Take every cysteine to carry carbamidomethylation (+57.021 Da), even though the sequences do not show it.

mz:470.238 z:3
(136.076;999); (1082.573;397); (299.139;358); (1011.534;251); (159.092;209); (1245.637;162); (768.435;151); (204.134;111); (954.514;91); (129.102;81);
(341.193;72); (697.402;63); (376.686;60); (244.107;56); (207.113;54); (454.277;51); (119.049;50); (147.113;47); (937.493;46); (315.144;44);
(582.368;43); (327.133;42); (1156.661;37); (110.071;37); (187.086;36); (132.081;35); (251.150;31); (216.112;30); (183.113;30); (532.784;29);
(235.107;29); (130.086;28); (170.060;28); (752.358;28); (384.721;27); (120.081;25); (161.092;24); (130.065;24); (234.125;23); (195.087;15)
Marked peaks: 147.113 y(1) | 204.134 y(2) | 341.193 y(3) | 454.277 y(4) | 582.368 y(5) | 697.402 y(6) | 768.435 y(7) | 384.721 y(7) 2+ | 954.514 y(8) | 1011.534 y(9) | 1082.573 y(10) | 1245.637 y(11) | 327.133 b(2) | 129.102 y(1)-H2O | 130.086 y(1)-NH3 | 937.493 y(8)-NH3 | 532.784 y(10)-H2O 2+ | 299.139 a(2) | 195.087 int HG | 207.113 int YA-CO | 216.112 int GW-CO | 235.107 int YA | 244.107 int GW | 251.150 int IH | 315.144 int AGW | 110.071 imm(H) | 136.076 imm(Y) | 159.092 imm(W)
Possible sequences: {"YYAGWADKIHGK": "99%"}
Species: Nematostella vectensis
Observed mass: 1407.692 Da

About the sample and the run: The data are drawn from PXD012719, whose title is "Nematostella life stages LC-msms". The sample is from Nematostella vectensis. The digestion used trypsin. The data come from Q Exactive. Fragment m/z values are singly charged equivalents where a charge could be assigned, and as recorded otherwise.